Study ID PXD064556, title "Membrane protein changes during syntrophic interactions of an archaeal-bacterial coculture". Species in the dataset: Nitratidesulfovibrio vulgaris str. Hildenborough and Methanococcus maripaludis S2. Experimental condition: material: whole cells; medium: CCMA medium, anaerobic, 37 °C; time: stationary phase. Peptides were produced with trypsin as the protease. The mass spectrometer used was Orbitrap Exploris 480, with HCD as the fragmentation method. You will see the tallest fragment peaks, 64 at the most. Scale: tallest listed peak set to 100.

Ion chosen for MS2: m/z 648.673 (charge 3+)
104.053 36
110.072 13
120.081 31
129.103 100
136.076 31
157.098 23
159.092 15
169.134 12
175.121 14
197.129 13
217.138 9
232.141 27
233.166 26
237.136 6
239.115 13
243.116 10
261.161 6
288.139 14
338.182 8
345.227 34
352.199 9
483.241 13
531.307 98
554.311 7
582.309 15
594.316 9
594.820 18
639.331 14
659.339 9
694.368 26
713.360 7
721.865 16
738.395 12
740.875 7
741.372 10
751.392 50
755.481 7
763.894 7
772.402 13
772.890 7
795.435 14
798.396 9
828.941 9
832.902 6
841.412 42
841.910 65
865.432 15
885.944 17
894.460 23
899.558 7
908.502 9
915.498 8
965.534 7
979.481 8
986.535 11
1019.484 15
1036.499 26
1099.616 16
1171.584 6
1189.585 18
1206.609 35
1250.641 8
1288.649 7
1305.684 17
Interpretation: GVMLTHVGIGNNGYWIGR (0.99)
Modified residues: none
Formula: C87H134N26O23S
Share of listed intensity explained: 67%
Bond coverage: 15 of 17
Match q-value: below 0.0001
Order taken from the database: G1-V2, G8-I9
Fragment matches: {"104.05": "imm. M", "110.07": "imm. H", "129.10": "a2", "136.08": "imm. Y", "157.10": "b2", "159.09": "imm. W", "175.12": "y1", "232.14": "y2", "237.14": "HV internal", "239.12": "TH internal", "288.14": "b3", "338.18": "THV internal", "345.23": "y3", "352.20": "LTH internal", "483.24": "MLTH internal", "531.31": "y4", "639.33": "b6", "694.37": "y5", "713.36": "y13-NH3++", "721.87": "y13++", "738.40": "b7", "751.39": "y6", "772.40": "y14++", "828.94": "y15++", "865.43": "y7", "885.94": "y16-NH3++", "894.46": "y16++", "908.50": "b9", "965.53": "b10", "979.48": "y8", "1019.48": "y9-NH3", "1036.50": "y9", "1189.59": "y11-NH3", "1206.61": "y11", "1250.64": "b13", "1288.65": "y12-NH3", "1305.68": "y12"}